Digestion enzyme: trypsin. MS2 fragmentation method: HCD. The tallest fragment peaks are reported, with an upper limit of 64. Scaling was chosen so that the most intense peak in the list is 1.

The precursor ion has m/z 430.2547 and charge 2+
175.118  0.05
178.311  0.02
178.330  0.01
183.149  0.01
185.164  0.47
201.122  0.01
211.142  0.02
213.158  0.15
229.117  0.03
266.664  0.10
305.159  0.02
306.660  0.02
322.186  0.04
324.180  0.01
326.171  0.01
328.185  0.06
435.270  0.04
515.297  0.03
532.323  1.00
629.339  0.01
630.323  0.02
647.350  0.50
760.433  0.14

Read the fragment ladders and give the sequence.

With a charge of 2+, the precursor at m/z 430.2547 amounts to 858.495 Da as a neutral molecule.

For the y series, read from the C-terminus and start from water plus a proton (19.018):
y1 175.118: +156.100 = R
y2 322.186: +147.068 = F
y3 435.270: +113.084 = L/I
y4 532.323: +97.053 = P
y5 647.350: +115.027 = D
y6 760.433: +113.083 = L/I
Step from the last y ion to MH+: 99.07 = V

b series read N-terminus first; origin at a proton (1.007):
b2 213.158: +212.151 = a mass that would fit L/I + V
b3 328.185: +115.027 = D

The peptide matched here is VLDPIFR; its mass is calculated as 858.496 Da. Telling L from I takes more than these masses.

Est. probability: 0.99
Matched peaks:
y1 +R 175.118
y2 +F 322.186
y3 +I 435.270
y4 +P 532.323
y4^2+ 266.664
y5 +D 647.350
y5^2+ 324.180
y6 +L 760.433
b2 +VL 213.158
b3 +D 328.185
y2-NH3 305.159
y4-NH3 515.297
y5-H2O 629.339
y5-NH3 630.323
a2 185.164
int PI-CO 183.149
int LD-CO 201.122
int PI 211.142
int LD 229.117
int LDP 326.171